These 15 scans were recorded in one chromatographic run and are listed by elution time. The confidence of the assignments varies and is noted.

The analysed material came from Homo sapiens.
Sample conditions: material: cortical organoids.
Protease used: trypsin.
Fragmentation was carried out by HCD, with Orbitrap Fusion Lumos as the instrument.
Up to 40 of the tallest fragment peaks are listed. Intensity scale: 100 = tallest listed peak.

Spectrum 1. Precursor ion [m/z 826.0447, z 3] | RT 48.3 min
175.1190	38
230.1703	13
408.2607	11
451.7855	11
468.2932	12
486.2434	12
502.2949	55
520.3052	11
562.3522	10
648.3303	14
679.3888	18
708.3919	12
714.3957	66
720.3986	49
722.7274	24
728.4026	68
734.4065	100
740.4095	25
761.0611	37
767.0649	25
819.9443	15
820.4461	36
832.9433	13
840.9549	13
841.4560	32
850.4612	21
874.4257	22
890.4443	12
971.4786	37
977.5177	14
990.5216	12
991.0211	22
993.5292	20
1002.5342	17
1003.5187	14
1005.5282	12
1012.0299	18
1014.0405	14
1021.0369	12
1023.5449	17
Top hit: [TMTpro]-RASSAGES[Phospho]NTC[Carbamidomethyl]PPEIGTSDR
Match probability: 0.20
Alternatives: [TMTpro]-RASS[Phospho]AGESNTC[Carbamidomethyl]PPEIGTSDR (0.15); [TMTpro]-RASSAGESNT[Phospho]C[Carbamidomethyl]PPEIGTSDR (0.10); [TMTpro]-RAS[Phospho]SAGESNTC[Carbamidomethyl]PPEIGTSDR (0.10); other (0.45)
Positional isomers that this scan does not fully resolve.
Fragment matches for the first candidate:
175.1190	38	y1
230.1703	13	?
408.2607	11	?
451.7855	11	?
468.2932	12	?
486.2434	12	y9²⁺
502.2949	55	?
520.3052	11	?
562.3522	10	?
648.3303	14	y6
679.3888	18	?
708.3919	12	?
714.3957	66	?
720.3986	49	?
722.7274	24	?
728.4026	68	?
734.4065	100	?
740.4095	25	?
761.0611	37	?
767.0649	25	?
819.9443	15	?
820.4461	36	?
832.9433	13	?
840.9549	13	?
841.4560	32	?
850.4612	21	?
874.4257	22	y8
890.4443	12	?
971.4786	37	y9
977.5177	14	?
990.5216	12	?
991.0211	22	?
993.5292	20	?
1002.5342	17	?
1003.5187	14	?
1005.5282	12	?
1012.0299	18	?
1014.0405	14	?
1021.0369	12	?
1023.5449	17	?

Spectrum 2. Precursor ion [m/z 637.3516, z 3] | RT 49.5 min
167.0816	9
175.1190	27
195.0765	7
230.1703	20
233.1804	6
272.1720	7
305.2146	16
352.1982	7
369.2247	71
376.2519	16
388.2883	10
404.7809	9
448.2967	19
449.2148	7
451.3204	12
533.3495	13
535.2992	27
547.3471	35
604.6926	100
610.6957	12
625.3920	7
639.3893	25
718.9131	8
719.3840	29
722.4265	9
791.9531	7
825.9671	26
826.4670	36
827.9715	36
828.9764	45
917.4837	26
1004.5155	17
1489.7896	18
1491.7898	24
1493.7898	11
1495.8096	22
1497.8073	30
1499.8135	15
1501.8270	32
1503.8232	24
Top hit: [TMTpro]-AK[TMTpro]SPTPSPS[Phospho]PPR
Match probability: 0.98
Bonds covered: 8 of 11
Fragment matches:
167.0816	9	?
175.1190	27	y1
195.0765	7	?
230.1703	20	?
233.1804	6	?
272.1720	7	y2
305.2146	16	tag ion
352.1982	7	y3-NH3
369.2247	71	y3
376.2519	16	b1
388.2883	10	?
404.7809	9	b2²⁺
448.2967	19	b3²⁺
449.2148	7	?
451.3204	12	?
533.3495	13	?
535.2992	27	y5-H3PO4
547.3471	35	b5²⁺
604.6926	100	p-H3PO4³⁺
610.6957	12	?
625.3920	7	?
639.3893	25	b7²⁺
718.9131	8	y11-H3PO4²⁺
719.3840	29	y7-H3PO4
722.4265	9	b9-H3PO4²⁺
791.9531	7	?
825.9671	26	?
826.4670	36	?
827.9715	36	?
828.9764	45	?
917.4837	26	y9-H3PO4
1004.5155	17	y10-H3PO4
1489.7896	18	?
1491.7898	24	?
1493.7898	11	?
1495.8096	22	?
1497.8073	30	?
1499.8135	15	?
1501.8270	32	?
1503.8232	24	?

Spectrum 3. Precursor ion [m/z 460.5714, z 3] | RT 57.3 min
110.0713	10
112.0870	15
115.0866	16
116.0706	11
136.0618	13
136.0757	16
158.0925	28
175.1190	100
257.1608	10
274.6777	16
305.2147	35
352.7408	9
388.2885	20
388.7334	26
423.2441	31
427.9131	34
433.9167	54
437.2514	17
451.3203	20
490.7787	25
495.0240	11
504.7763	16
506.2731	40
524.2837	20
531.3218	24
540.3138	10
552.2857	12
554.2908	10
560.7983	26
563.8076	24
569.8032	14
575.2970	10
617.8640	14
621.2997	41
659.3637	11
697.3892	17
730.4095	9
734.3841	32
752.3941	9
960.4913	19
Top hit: [TMTpro]-SRLDS[Phospho]YVR
Match probability: 0.99
Bonds covered: 4 of 7
Fragment matches:
110.0713	10	?
112.0870	15	imm R-NH3
115.0866	16	?
116.0706	11	?
136.0618	13	?
136.0757	16	imm Y
158.0925	28	y1-NH3
175.1190	100	y1
257.1608	10	y2-NH3
274.6777	16	b2²⁺
305.2147	35	tag ion
352.7408	9	?
388.2885	20	?
388.7334	26	b4²⁺
423.2441	31	b5-H3PO4²⁺
427.9131	34	p-H3PO4³⁺
433.9167	54	?
437.2514	17	y3
451.3203	20	?
490.7787	25	?
495.0240	11	?
504.7763	16	b6-H3PO4²⁺
506.2731	40	y4-H3PO4
524.2837	20	?
531.3218	24	b2-NH3
540.3138	10	?
552.2857	12	?
554.2908	10	?
560.7983	26	?
563.8076	24	?
569.8032	14	?
575.2970	10	?
617.8640	14	?
621.2997	41	y5-H3PO4
659.3637	11	?
697.3892	17	?
730.4095	9	?
734.3841	32	y6-H3PO4
752.3941	9	?
960.4913	19	?

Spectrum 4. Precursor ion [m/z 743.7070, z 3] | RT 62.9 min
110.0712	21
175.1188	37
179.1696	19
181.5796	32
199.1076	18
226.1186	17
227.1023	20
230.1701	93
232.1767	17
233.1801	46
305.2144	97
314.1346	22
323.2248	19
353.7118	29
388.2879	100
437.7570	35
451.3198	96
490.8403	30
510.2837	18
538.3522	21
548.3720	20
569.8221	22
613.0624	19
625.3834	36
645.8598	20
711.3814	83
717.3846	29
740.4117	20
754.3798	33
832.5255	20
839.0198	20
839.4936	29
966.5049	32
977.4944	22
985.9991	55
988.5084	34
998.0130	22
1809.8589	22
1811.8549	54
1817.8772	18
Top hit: [TMTpro]-ASSRVS[Phospho]GSFPEDSSK[TMTpro]
Match probability: 0.90
Bonds covered: 6 of 14
Fragment matches:
110.0712	21	?
175.1188	37	?
179.1696	19	?
181.5796	32	?
199.1076	18	?
226.1186	17	?
227.1023	20	?
230.1701	93	?
232.1767	17	?
233.1801	46	?
305.2144	97	tag ion
314.1346	22	?
323.2248	19	?
353.7118	29	b4²⁺
388.2879	100	?
437.7570	35	b6-H3PO4²⁺
451.3198	96	y1
490.8403	30	?
510.2837	18	?
538.3522	21	y2
548.3720	20	?
569.8221	22	?
613.0624	19	?
625.3834	36	y3
645.8598	20	?
711.3814	83	?
717.3846	29	?
740.4117	20	y4
754.3798	33	?
832.5255	20	?
839.0198	20	?
839.4936	29	?
966.5049	32	y6
977.4944	22	?
985.9991	55	?
988.5084	34	?
998.0130	22	?
1809.8589	22	?
1811.8549	54	?
1817.8772	18	?

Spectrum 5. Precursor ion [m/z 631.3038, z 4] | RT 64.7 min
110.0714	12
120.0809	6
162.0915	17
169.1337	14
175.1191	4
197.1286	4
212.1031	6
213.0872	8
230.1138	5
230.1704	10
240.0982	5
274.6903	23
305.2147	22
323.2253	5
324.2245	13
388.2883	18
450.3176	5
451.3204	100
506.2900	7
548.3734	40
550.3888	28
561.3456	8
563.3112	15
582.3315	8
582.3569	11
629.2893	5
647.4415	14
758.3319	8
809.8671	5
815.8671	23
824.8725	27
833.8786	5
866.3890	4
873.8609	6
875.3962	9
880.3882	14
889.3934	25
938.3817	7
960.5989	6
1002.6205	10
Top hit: [TMTpro]-GSGGSS[Phospho]GDELREDDEPVK[TMTpro]
Match probability: 0.50
Alternatives: [TMTpro]-GSGGS[Phospho]SGDELREDDEPVK[TMTpro] (0.40)
Positional isomers that this scan does not fully resolve.
Fragment matches for the first candidate:
110.0714	12	?
120.0809	6	?
162.0915	17	?
169.1337	14	internal-PV-CO
175.1191	4	?
197.1286	4	internal-PV
212.1031	6	?
213.0872	8	?
230.1138	5	?
230.1704	10	?
240.0982	5	?
274.6903	23	?
305.2147	22	tag ion
323.2253	5	?
324.2245	13	y3²⁺
388.2883	18	?
450.3176	5	?
451.3204	100	y1
506.2900	7	b3
548.3734	40	?
550.3888	28	y2
561.3456	8	?
563.3112	15	b4
582.3315	8	?
582.3569	11	?
629.2893	5	?
647.4415	14	y3
758.3319	8	?
809.8671	5	?
815.8671	23	?
824.8725	27	b14-H3PO4²⁺
833.8786	5	?
866.3890	4	?
873.8609	6	b14²⁺
875.3962	9	?
880.3882	14	?
889.3934	25	b15-H3PO4²⁺
938.3817	7	b15²⁺
960.5989	6	?
1002.6205	10	?

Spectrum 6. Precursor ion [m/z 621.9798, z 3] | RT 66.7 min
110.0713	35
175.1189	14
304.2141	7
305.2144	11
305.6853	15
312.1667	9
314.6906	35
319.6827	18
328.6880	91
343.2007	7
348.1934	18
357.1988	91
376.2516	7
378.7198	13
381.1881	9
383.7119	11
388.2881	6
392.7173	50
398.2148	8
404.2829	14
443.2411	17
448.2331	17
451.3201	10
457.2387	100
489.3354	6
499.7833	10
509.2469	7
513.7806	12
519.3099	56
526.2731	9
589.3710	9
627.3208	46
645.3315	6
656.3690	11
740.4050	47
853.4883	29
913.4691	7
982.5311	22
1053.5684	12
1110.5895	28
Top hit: [TMTpro]-VDHGAEIITQS[Phospho]PGR
Match probability: 0.98
Bonds covered: 8 of 13
Fragment matches:
110.0713	35	imm H
175.1189	14	y1
304.2141	7	?
305.2144	11	tag ion
305.6853	15	?
312.1667	9	y3-NH3
314.6906	35	?
319.6827	18	b3-H2O²⁺
328.6880	91	b3²⁺
343.2007	7	internal-ITQ
348.1934	18	b4-H2O²⁺
357.1988	91	b4²⁺
376.2516	7	?
378.7198	13	?
381.1881	9	?
383.7119	11	b5-H2O²⁺
388.2881	6	?
392.7173	50	b5²⁺
398.2148	8	y4-H3PO4
404.2829	14	b1
443.2411	17	?
448.2331	17	b6-H2O²⁺
451.3201	10	?
457.2387	100	b6²⁺
489.3354	6	?
499.7833	10	?
509.2469	7	?
513.7806	12	b7²⁺
519.3099	56	b2
526.2731	9	y5-H3PO4
589.3710	9	?
627.3208	46	y6-H3PO4
645.3315	6	?
656.3690	11	b3
740.4050	47	y7-H3PO4
853.4883	29	y8-H3PO4
913.4691	7	b6
982.5311	22	y9-H3PO4
1053.5684	12	y10-H3PO4
1110.5895	28	y11-H3PO4

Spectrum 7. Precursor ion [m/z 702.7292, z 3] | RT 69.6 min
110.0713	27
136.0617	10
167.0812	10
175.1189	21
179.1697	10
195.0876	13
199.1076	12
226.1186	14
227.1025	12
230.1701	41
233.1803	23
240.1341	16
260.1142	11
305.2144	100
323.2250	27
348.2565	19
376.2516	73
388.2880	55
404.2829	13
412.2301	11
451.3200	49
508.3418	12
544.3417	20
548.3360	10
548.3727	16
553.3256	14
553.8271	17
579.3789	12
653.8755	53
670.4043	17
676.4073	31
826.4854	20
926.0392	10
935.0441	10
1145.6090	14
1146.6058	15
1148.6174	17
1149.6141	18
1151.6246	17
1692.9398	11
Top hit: [TMTpro]-APAPAAPRS[Phospho]PNLAGK[TMTpro]
Match probability: 0.90
Bonds covered: 5 of 14
Fragment matches:
110.0713	27	?
136.0617	10	?
167.0812	10	?
175.1189	21	?
179.1697	10	?
195.0876	13	?
199.1076	12	?
226.1186	14	?
227.1025	12	?
230.1701	41	?
233.1803	23	?
240.1341	16	internal-APA
260.1142	11	?
305.2144	100	tag ion
323.2250	27	?
348.2565	19	a1
376.2516	73	b1
388.2880	55	?
404.2829	13	?
412.2301	11	?
451.3200	49	y1
508.3418	12	y2
544.3417	20	b3
548.3360	10	?
548.3727	16	?
553.3256	14	b9-H3PO4²⁺
553.8271	17	b9-H3PO4²⁺ M+1
579.3789	12	y3
653.8755	53	?
670.4043	17	?
676.4073	31	?
826.4854	20	?
926.0392	10	?
935.0441	10	?
1145.6090	14	?
1146.6058	15	?
1148.6174	17	?
1149.6141	18	?
1151.6246	17	?
1692.9398	11	?

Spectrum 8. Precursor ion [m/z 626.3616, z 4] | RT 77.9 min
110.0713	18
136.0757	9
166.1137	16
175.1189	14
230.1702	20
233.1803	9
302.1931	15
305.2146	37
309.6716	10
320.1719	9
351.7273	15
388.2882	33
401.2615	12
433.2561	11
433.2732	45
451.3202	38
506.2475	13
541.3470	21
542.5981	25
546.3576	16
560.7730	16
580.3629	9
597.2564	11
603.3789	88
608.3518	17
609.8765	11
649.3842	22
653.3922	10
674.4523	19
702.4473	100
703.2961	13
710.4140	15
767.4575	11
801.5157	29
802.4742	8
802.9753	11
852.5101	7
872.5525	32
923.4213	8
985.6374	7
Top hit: [TMTpro]-QLGVVALNSHK[TMTpro]S[Phospho]EK[TMTpro]
Match probability: 0.99
Bonds covered: 9 of 13
Fragment matches:
110.0713	18	imm H
136.0757	9	?
166.1137	16	?
175.1189	14	?
230.1702	20	?
233.1803	9	?
302.1931	15	?
305.2146	37	tag ion
309.6716	10	?
320.1719	9	?
351.7273	15	?
388.2882	33	?
401.2615	12	?
433.2561	11	?
433.2732	45	b1
451.3202	38	y1
506.2475	13	?
541.3470	21	y4-H3PO4²⁺
542.5981	25	?
546.3576	16	b2
560.7730	16	?
580.3629	9	y2
597.2564	11	?
603.3789	88	b3
608.3518	17	?
609.8765	11	y5-H3PO4²⁺
649.3842	22	y3-H3PO4
653.3922	10	?
674.4523	19	a4
702.4473	100	b4
703.2961	13	?
710.4140	15	y7-H3PO4²⁺
767.4575	11	?
801.5157	29	b5
802.4742	8	y9-H3PO4²⁺
802.9753	11	y9-H3PO4²⁺ M+1
852.5101	7	?
872.5525	32	b6
923.4213	8	?
985.6374	7	b7

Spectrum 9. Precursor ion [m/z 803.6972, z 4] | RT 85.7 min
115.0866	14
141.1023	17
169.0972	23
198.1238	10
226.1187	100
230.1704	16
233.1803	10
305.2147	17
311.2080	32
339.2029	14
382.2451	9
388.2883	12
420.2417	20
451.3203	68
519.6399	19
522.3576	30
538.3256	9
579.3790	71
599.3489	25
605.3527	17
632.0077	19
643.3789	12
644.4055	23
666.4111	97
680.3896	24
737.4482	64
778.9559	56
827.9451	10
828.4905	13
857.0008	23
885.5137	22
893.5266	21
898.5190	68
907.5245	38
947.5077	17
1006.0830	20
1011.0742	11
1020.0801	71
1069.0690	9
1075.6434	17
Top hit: [TMTpro]-DK[TMTpro]RPLS[Phospho]GPDVGTPQPAGLASGAK[TMTpro]
Match probability: 0.99
Bonds covered: 8 of 22
Fragment matches:
115.0866	14	?
141.1023	17	internal-PA-CO
169.0972	23	internal-PA
198.1238	10	internal-PQ-CO
226.1187	100	internal-PQ
230.1704	16	?
233.1803	10	?
305.2147	17	tag ion
311.2080	32	?
339.2029	14	internal-PAGL
382.2451	9	?
388.2883	12	?
420.2417	20	b1
451.3203	68	y1
519.6399	19	?
522.3576	30	y2
538.3256	9	y9²⁺
579.3790	71	y3
599.3489	25	?
605.3527	17	?
632.0077	19	?
643.3789	12	?
644.4055	23	b6-H3PO4²⁺
666.4111	97	y4
680.3896	24	?
737.4482	64	y5
778.9559	56	b9-H3PO4²⁺
827.9451	10	b9²⁺
828.4905	13	b10-H3PO4²⁺
857.0008	23	b11-H3PO4²⁺
885.5137	22	?
893.5266	21	?
898.5190	68	?
907.5245	38	b12-H3PO4²⁺
947.5077	17	b12-H2O²⁺
1006.0830	20	?
1011.0742	11	?
1020.0801	71	b14-H3PO4²⁺
1069.0690	9	b14²⁺
1075.6434	17	y9

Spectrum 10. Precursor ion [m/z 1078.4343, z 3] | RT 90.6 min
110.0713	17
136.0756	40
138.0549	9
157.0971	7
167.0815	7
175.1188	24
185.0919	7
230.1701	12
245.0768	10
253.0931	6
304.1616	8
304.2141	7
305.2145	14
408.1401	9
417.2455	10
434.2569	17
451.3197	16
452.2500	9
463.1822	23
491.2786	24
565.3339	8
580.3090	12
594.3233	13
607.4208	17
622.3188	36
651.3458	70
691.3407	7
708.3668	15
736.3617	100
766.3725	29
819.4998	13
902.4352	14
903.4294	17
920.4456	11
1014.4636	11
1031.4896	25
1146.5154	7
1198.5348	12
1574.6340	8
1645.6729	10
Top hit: [TMTpro]-EGMNPSYDEYADS[Phospho]DEDQHDAYLER
Match probability: 0.95
Bonds covered: 15 of 23
Fragment matches:
110.0713	17	imm H
136.0756	40	imm Y
138.0549	9	?
157.0971	7	internal-PS-CO
167.0815	7	internal-PS-H2O
175.1188	24	y1
185.0919	7	internal-PS
230.1701	12	?
245.0768	10	internal-DE
253.0931	6	internal-HD
304.1616	8	y2
304.2141	7	?
305.2145	14	tag ion
408.1401	9	internal-YDE
417.2455	10	y3
434.2569	17	b1
451.3197	16	?
452.2500	9	?
463.1822	23	internal-PSYD
491.2786	24	b2
565.3339	8	?
580.3090	12	y4
594.3233	13	a3
607.4208	17	?
622.3188	36	b3
651.3458	70	y5
691.3407	7	?
708.3668	15	a4
736.3617	100	b4
766.3725	29	y6
819.4998	13	?
902.4352	14	b6-H2O
903.4294	17	y7
920.4456	11	b6
1014.4636	11	y8-NH3
1031.4896	25	y8
1146.5154	7	y9
1198.5348	12	b8
1574.6340	8	y13-H3PO4
1645.6729	10	y14-H3PO4

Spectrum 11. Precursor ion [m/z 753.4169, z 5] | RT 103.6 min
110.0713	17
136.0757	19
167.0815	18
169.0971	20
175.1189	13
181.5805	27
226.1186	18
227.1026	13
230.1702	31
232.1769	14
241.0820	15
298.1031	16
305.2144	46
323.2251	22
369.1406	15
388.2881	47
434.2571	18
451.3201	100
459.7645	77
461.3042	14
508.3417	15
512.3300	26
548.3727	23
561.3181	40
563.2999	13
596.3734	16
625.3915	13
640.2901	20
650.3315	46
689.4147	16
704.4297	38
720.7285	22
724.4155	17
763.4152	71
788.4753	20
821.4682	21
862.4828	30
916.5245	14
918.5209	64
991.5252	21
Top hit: [TMTpro]-EESLVEELS[Phospho]PASEK[TMTpro]K[TMTpro]PVPPSEGK[TMTpro]
Match probability: 0.85
Alternatives: [TMTpro]-EESLVEELSPAS[Phospho]EK[TMTpro]K[TMTpro]PVPPSEGK[TMTpro] (0.15)
Positional isomers that this scan does not fully resolve.
Bonds covered: 12 of 22
Fragment matches for the first candidate:
110.0713	17	?
136.0757	19	?
167.0815	18	?
169.0971	20	internal-PA
175.1189	13	?
181.5805	27	?
226.1186	18	?
227.1026	13	?
230.1702	31	?
232.1769	14	?
241.0820	15	?
298.1031	16	?
305.2144	46	tag ion
323.2251	22	?
369.1406	15	?
388.2881	47	?
434.2571	18	b1
451.3201	100	y1
459.7645	77	y6²⁺
461.3042	14	?
508.3417	15	y2
512.3300	26	?
548.3727	23	?
561.3181	40	?
563.2999	13	b2
596.3734	16	?
625.3915	13	?
640.2901	20	?
650.3315	46	b3
689.4147	16	?
704.4297	38	?
720.7285	22	?
724.4155	17	y4
763.4152	71	b4
788.4753	20	y14³⁺
821.4682	21	y5
862.4828	30	b5
916.5245	14	?
918.5209	64	y6
991.5252	21	b6

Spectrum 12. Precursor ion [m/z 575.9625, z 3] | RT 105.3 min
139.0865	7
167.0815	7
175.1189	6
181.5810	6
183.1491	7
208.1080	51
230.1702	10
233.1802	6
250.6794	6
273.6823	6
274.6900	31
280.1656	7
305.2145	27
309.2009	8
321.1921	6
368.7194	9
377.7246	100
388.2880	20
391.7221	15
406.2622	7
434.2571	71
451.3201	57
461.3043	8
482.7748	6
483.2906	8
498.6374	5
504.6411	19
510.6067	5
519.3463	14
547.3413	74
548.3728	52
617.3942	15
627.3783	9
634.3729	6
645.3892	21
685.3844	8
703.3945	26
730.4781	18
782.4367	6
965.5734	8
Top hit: [TMTpro]-ELSS[Phospho]PIS[Phospho]PK[TMTpro]
Match probability: 0.98
Bonds covered: 5 of 8
Fragment matches:
139.0865	7	?
167.0815	7	?
175.1189	6	?
181.5810	6	?
183.1491	7	?
208.1080	51	?
230.1702	10	?
233.1802	6	?
250.6794	6	?
273.6823	6	?
274.6900	31	y2²⁺
280.1656	7	?
305.2145	27	tag ion
309.2009	8	y3-H3PO4²⁺
321.1921	6	?
368.7194	9	?
377.7246	100	?
388.2880	20	?
391.7221	15	?
406.2622	7	a1
434.2571	71	b1
451.3201	57	y1
461.3043	8	?
482.7748	6	?
483.2906	8	?
498.6374	5	?
504.6411	19	?
510.6067	5	?
519.3463	14	a2
547.3413	74	b2
548.3728	52	y2
617.3942	15	y3-H3PO4
627.3783	9	?
634.3729	6	b3
645.3892	21	?
685.3844	8	?
703.3945	26	b4-H3PO4
730.4781	18	y4-H3PO4
782.4367	6	?
965.5734	8	?

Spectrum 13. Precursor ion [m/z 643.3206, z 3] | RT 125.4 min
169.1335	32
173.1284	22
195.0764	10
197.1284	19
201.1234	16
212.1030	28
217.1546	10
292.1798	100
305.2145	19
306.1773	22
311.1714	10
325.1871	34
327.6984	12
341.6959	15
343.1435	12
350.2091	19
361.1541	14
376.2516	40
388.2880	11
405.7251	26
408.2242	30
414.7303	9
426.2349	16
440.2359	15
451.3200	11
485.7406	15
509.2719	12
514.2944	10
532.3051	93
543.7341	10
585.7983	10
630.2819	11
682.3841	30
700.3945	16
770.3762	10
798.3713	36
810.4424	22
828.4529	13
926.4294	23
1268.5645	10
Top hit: [TMTpro]-ASS[Phospho]PAQC[Carbamidomethyl]VTPVQTVV
Match probability: 0.80
Alternatives: [TMTpro]-AS[Phospho]SPAQC[Carbamidomethyl]VTPVQTVV (0.05)
Positional isomers that this scan does not fully resolve.
Fragment matches for the first candidate:
169.1335	32	?
173.1284	22	?
195.0764	10	?
197.1284	19	?
201.1234	16	?
212.1030	28	?
217.1546	10	y2
292.1798	100	?
305.2145	19	tag ion
306.1773	22	?
311.1714	10	?
325.1871	34	internal-PVQ
327.6984	12	?
341.6959	15	?
343.1435	12	internal-C[Carbamidomethyl]VT-H2O
350.2091	19	?
361.1541	14	internal-C[Carbamidomethyl]VT
376.2516	40	b1
388.2880	11	?
405.7251	26	?
408.2242	30	?
414.7303	9	?
426.2349	16	internal-TPVQ
440.2359	15	?
451.3200	11	?
485.7406	15	?
509.2719	12	?
514.2944	10	?
532.3051	93	b3-H3PO4
543.7341	10	?
585.7983	10	?
630.2819	11	b3
682.3841	30	?
700.3945	16	b5-H3PO4
770.3762	10	a5
798.3713	36	b5
810.4424	22	?
828.4529	13	b6-H3PO4
926.4294	23	b6
1268.5645	10	b9-H2O

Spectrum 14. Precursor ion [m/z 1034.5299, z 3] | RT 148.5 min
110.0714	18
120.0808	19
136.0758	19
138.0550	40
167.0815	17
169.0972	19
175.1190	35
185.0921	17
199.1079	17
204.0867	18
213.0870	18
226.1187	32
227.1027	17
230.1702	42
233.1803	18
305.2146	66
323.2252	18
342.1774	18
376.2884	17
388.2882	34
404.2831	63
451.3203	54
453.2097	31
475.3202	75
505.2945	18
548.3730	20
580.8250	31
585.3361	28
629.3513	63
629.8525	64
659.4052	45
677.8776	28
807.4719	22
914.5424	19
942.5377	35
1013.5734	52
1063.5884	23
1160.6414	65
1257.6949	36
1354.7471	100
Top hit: [TMTpro]-VAPSPWAPSS[Phospho]PTGQPPPGAQSSVVIFR
Match probability: 0.65
Alternatives: [TMTpro]-VAPSPWAPS[Phospho]SPTGQPPPGAQSSVVIFR (0.15); [TMTpro]-VAPSPWAPSSPT[Phospho]GQPPPGAQSSVVIFR (0.05)
Positional isomers that this scan does not fully resolve.
Fragment matches for the first candidate:
110.0714	18	?
120.0808	19	imm F
136.0758	19	?
138.0550	40	?
167.0815	17	internal-PS-H2O
169.0972	19	internal-AP
175.1190	35	y1
185.0921	17	internal-PS
199.1079	17	internal-PT
204.0867	18	?
213.0870	18	?
226.1187	32	internal-QP
227.1027	17	?
230.1702	42	?
233.1803	18	?
305.2146	66	tag ion
323.2252	18	?
342.1774	18	?
376.2884	17	a1
388.2882	34	?
404.2831	63	b1
451.3203	54	?
453.2097	31	?
475.3202	75	b2
505.2945	18	?
548.3730	20	?
580.8250	31	y11²⁺
585.3361	28	?
629.3513	63	y12²⁺
629.8525	64	y12²⁺ M+1
659.4052	45	b4
677.8776	28	y13²⁺
807.4719	22	y7
914.5424	19	a6
942.5377	35	b6
1013.5734	52	b7
1063.5884	23	y10
1160.6414	65	y11
1257.6949	36	y12
1354.7471	100	y13

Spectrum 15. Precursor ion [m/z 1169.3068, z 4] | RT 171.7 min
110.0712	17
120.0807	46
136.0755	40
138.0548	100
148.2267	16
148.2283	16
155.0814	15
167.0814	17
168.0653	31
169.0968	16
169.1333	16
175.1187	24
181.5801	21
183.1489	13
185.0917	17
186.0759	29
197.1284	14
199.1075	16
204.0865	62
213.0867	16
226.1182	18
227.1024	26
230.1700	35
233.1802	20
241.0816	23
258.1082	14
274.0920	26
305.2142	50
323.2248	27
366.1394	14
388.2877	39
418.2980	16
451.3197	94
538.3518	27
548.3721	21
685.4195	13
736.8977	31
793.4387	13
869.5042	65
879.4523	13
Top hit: [TMTpro]-VEK[TMTpro]DYNDLFDGDDMS[Phospho]NAGDFLNDNAVEIPSFSK[TMTpro]
Match probability: 0.55
Alternatives: other (0.45)
Fragment matches:
110.0712	17	?
120.0807	46	imm F
136.0755	40	imm Y
138.0548	100	?
148.2267	16	?
148.2283	16	?
155.0814	15	?
167.0814	17	?
168.0653	31	?
169.0968	16	?
169.1333	16	?
175.1187	24	?
181.5801	21	?
183.1489	13	?
185.0917	17	?
186.0759	29	?
197.1284	14	?
199.1075	16	?
204.0865	62	?
213.0867	16	?
226.1182	18	?
227.1024	26	?
230.1700	35	?
233.1802	20	?
241.0816	23	?
258.1082	14	?
274.0920	26	?
305.2142	50	tag ion
323.2248	27	?
366.1394	14	?
388.2877	39	?
418.2980	16	?
451.3197	94	y1
538.3518	27	y2
548.3721	21	?
685.4195	13	y3
736.8977	31	b7²⁺
793.4387	13	b8²⁺
869.5042	65	y5
879.4523	13	?